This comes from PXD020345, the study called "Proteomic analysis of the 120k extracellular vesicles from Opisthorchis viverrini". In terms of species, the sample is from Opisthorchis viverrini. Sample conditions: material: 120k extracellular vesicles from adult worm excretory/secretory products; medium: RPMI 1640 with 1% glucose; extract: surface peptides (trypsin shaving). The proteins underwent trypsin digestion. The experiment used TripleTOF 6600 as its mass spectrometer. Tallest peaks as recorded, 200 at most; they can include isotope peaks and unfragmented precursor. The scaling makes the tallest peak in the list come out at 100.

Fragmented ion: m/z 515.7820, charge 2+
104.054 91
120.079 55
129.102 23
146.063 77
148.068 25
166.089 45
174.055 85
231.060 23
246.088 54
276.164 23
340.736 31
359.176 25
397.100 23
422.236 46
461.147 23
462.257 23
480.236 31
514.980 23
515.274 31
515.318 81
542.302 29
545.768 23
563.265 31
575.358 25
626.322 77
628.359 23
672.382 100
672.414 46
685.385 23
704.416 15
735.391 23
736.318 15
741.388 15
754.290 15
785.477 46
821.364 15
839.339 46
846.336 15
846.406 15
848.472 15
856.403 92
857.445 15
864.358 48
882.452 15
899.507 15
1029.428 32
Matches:
1. MNIPLLSDK	0.95
Mods: none; Calculated mass: 1029.5529 Da; Backbone bonds with an ion: 4 of 8; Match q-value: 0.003; Protein: Antioxidant, AhpC/TSA family (X801_08090, A0A1S8WNV4); Species: Opisthorchis viverrini; Order not shown by the fragments: P4-L5, L6-K9
Assigned peaks: 104.054: immonium M, 129.102: y1-H2O, 246.088: b2, 359.176: b3, 462.257: y4, 672.382: y6, 785.477: y7, 899.507: y8